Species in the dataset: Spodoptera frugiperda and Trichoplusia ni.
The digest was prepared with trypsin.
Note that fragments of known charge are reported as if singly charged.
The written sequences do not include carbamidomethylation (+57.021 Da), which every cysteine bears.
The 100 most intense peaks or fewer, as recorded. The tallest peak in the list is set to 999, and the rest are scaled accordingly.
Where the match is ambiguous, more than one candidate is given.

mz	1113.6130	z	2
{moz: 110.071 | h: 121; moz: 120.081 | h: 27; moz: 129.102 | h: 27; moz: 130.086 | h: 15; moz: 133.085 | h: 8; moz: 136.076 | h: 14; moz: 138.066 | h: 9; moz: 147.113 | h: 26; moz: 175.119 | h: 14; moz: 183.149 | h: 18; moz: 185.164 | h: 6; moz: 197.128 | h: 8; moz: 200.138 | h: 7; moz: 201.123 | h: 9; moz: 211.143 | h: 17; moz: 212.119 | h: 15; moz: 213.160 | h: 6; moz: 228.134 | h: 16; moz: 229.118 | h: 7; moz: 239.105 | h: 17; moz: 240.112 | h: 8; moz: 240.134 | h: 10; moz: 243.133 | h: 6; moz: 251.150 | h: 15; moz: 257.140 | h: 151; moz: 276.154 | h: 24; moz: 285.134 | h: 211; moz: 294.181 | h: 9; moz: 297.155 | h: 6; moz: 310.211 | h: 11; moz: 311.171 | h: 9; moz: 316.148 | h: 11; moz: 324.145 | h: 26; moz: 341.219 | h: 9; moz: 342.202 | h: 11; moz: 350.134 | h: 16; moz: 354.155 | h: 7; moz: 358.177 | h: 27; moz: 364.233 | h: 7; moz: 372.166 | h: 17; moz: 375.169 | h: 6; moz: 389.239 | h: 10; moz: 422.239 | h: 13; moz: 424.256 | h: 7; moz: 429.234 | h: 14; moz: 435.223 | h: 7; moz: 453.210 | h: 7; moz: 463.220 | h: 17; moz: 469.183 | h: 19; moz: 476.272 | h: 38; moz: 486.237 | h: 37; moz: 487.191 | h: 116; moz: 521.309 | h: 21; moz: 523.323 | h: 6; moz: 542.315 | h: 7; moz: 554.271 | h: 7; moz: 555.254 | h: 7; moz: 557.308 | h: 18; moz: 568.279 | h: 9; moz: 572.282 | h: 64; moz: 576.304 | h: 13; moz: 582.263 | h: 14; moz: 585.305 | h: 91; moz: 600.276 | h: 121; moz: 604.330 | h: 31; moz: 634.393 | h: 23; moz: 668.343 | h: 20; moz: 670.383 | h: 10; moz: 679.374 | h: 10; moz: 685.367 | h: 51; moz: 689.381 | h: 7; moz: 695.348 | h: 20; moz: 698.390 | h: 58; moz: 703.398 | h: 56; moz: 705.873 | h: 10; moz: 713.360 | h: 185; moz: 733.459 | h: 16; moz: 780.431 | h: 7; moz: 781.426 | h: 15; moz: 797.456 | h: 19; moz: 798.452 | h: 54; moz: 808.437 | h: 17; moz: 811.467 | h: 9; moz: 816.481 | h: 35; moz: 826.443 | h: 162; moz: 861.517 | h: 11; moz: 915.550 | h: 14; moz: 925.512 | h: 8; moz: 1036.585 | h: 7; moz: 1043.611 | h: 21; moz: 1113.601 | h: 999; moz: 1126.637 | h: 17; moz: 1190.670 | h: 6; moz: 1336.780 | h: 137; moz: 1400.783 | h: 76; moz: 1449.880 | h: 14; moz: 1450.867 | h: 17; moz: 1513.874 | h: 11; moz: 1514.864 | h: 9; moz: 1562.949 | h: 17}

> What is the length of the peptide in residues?
Peptide length = 19 residues.

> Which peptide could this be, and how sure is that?
HFSDILLPLM(+15.99)QVIVQSIEK, probability 99%

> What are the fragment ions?
110.07 imm. H
120.08 imm. F
129.10 y1-H2O
130.09 y1-NH3
147.11 y1
183.15 internal-LP-CO
185.16 internal-VI-CO
200.14 internal-QV-CO
201.12 internal-SI
211.14 internal-LP
213.16 internal-VI
228.13 internal-QV
229.12 internal-DI
243.13 internal-IE
257.14 a2
276.15 y2
285.13 b2
316.15 internal-SDI
341.22 internal-QVI
342.20 internal-DIL
350.13 internal-FSD
354.16 b3-H2O
358.18 internal-PLM(+15.99)
372.17 b3
375.17 internal-M(+15.99)QV
389.24 y3
429.23 internal-SDIL
463.22 internal-FSDI
469.18 b4-H2O
476.27 y4
486.24 internal-PLM(+15.99)Q
487.19 b4
572.28 a5
582.26 b5-H2O
585.31 internal-PLM(+15.99)QV
600.28 b5
604.33 y5
685.37 a6
695.35 b6-H2O
698.39 internal-PLM(+15.99)QVI
703.40 y6
705.87 b12²⁺
713.36 b6
798.45 a7
808.44 b7-H2O
816.48 y7
826.44 b7
861.52 y15-H2O²⁺
915.55 y8
1036.59 b9
1043.61 y9
1126.64 y10-CH4SO
1336.78 y12-CH4SO
1400.78 y12
1513.87 y13
1562.95 y14-CH4SO

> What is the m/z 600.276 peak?
Peak m/z 600.276 -> b5: the first 5 residues (HFSDI), charge 1+.

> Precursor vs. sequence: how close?
Against the calculated m/z of 1113.6138, the error is -0.7 ppm.

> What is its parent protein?
Importin-5 (LOC118262844, A0A2H1V8C6, Spodoptera frugiperda), residues 221 to 239.

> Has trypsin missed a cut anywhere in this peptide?
None present.